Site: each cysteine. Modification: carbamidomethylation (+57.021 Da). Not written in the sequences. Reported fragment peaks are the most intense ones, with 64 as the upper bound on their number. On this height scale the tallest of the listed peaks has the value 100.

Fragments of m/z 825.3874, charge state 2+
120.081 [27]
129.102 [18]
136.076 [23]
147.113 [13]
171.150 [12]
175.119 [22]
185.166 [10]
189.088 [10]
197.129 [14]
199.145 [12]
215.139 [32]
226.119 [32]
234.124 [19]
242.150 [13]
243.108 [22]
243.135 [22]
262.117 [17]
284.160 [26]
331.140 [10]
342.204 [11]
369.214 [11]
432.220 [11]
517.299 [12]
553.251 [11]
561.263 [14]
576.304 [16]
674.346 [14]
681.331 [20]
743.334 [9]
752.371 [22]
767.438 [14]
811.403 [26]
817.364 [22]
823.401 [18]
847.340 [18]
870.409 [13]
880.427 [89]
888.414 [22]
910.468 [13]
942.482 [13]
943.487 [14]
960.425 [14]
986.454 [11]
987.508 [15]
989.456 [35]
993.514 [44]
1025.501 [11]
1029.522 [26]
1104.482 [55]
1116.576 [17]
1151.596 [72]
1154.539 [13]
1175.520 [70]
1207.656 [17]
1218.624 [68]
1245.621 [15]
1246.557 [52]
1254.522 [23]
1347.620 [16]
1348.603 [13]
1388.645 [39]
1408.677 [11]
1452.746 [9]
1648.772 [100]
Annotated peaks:
175.119  y1
432.220  y4
561.263  y5
674.346  y6
811.403  y7
910.468  y8
1025.501  y9
1154.539  y10
1388.645  y12
262.117  b2
331.140  b3-18
234.124  a2
120.081  F immonium
Potential peptides: {"NFSFEDVHIEGAER": 0.90}
PTMs: none
Calculated mass: 1648.7481 Da
Error: +7.3 ppm
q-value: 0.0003
Protein match: NmrA-like domain-containing protein (SMACR_03511, A0A8S8ZJ96)
Location: 135-148
Neutral mass: 1648.760 Da

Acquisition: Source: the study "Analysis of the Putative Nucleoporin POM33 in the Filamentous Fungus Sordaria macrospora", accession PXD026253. In terms of species, the sample is from Sordaria macrospora. The study asks which proteins interact with the putative nucleoporin POM33 in Sordaria macrospora, and whether it anchors the STRIPAK complex. TagRFP-T pulldowns from a POM33-TagRFP-T complemented deletion strain were compared with a free TagRFP-T control strain, with three biological replicates in two independent experiments, followed by label-free quantification. Sample conditions: material: mycelium; medium: biomalt maize medium (BMM), liquid; time: 3 days growth; extract: anti-TagRFP-T pulldown, in-gel tryptic digest. Enzyme: trypsin. Data were collected on Q Exactive HF. Note that fragments of known charge are reported as if singly charged.